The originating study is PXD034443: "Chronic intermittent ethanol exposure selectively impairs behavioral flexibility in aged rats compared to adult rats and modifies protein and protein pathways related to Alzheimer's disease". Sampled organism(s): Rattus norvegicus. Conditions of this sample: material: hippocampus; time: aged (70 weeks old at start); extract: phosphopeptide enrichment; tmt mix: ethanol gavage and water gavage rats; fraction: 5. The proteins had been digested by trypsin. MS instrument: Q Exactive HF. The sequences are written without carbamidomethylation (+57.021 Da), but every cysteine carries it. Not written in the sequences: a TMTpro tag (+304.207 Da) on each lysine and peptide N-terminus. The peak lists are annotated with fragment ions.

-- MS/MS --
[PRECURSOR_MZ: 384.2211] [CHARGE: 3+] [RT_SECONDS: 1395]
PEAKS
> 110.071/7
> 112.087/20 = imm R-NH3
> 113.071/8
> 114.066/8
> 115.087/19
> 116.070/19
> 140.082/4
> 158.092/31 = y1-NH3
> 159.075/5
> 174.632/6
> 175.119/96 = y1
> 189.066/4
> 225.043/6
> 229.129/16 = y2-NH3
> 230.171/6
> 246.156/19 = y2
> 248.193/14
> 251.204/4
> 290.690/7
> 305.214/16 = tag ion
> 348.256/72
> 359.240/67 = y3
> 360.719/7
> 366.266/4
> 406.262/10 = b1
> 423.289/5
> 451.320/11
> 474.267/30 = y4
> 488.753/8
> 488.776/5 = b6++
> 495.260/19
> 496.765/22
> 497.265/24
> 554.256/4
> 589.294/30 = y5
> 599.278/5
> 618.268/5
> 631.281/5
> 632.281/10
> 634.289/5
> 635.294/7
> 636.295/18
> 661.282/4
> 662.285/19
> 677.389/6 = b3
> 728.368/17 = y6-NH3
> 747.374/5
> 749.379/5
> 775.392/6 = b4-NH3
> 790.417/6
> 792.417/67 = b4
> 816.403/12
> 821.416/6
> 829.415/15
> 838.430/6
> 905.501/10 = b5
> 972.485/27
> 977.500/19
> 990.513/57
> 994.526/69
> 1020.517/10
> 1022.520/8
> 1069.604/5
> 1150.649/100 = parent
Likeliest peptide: TRDDLAR
Confidence: firm
Chemical formula: C41[13C]7H84N14[15N]2O16
Monoisotopic mass: 1149.6427 Da
Precursor mass error: -1.0 ppm
Share of listed intensity explained: 47%
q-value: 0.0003
Neutral mass: 1149.641 Da